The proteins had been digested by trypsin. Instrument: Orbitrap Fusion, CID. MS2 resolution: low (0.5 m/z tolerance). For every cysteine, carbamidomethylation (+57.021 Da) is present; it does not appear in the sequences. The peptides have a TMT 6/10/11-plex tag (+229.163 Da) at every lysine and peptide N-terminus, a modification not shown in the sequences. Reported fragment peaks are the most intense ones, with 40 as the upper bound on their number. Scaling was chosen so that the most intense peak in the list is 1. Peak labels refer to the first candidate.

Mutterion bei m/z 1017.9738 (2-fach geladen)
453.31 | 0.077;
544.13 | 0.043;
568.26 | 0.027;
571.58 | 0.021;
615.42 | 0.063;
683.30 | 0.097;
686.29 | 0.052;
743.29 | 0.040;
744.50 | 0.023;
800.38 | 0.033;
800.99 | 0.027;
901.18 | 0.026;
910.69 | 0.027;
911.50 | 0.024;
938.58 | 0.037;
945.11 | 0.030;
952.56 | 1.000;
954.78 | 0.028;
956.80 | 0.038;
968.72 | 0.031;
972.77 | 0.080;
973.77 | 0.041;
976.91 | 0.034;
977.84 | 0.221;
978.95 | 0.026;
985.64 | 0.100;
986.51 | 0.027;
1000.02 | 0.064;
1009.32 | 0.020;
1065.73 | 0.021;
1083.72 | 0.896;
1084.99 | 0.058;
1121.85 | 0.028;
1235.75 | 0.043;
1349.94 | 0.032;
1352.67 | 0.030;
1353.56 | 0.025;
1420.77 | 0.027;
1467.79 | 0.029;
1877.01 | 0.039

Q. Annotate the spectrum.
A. 453.31 (y3), 568.26 (y4), 683.30 (y5), 952.56 (y8), 1235.75 (y11), 1420.77 (y14), 615.42 (b4), 686.29 (b5), 743.29 (b6), 800.38 (b7), 968.72 (b9), 1083.72 (b10), 1352.67 (b13), 1467.79 (b14), 1065.73 (b10-H2O), 1353.56 (b13 isotope)

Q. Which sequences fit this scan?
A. VSQAAGGPADPGDDDFMR
Reliability: very high, 99%